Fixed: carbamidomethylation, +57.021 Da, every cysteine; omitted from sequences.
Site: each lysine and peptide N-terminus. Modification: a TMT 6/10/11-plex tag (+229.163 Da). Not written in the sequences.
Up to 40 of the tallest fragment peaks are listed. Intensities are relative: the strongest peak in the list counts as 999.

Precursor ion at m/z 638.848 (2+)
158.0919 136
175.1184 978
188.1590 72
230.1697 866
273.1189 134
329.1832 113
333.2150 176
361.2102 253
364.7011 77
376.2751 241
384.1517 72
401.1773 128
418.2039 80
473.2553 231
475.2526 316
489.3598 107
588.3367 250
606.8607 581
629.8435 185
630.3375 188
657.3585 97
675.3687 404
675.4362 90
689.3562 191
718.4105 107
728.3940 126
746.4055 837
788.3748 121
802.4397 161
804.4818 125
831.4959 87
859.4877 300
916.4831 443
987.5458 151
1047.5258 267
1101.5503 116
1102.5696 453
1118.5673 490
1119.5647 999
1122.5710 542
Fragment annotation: y1 +R at 175.1184 | y3 +QD at 418.2039 | y6 +SAI at 689.3562 | y7 +L at 802.4397 | y8 +N at 916.4831 | b1 +M at 361.2102 | b2 +N at 475.2526 | b3 +L at 588.3367 | b4 +S at 675.3687 | b5 +A at 746.4055 | b6 +I at 859.4877 | b7 +Q at 987.5458 | b8 +D at 1102.5696 | y1-NH3 at 158.0919 | y2-NH3 at 273.1189 | y3-NH3 at 401.1773 | b4-H2O at 657.3585 | b5-H2O at 728.3940 | a1 at 333.2150 | a5 at 718.4105 | a6 at 831.4959 | parent-H2O++ at 629.8435 | parent-NH3++ at 630.3375 | intact tag at 230.1697
Sequence: MNLSAIQDR
Certainty: 0.99
Mods: only the fixed ones
Chemical formula: C50[13C]4H94N15[15N]O17S
Calculated mass: 1275.6808 Da
Matched intensity: 62%
Bonds covered: 8 of 8
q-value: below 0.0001

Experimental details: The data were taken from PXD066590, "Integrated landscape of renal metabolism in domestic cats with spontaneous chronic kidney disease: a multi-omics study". The sample originates from Felis catus. Sample conditions: material: kidney cortex. The protein sample was treated with trypsin for digestion. MS instrument: Orbitrap Fusion Lumos.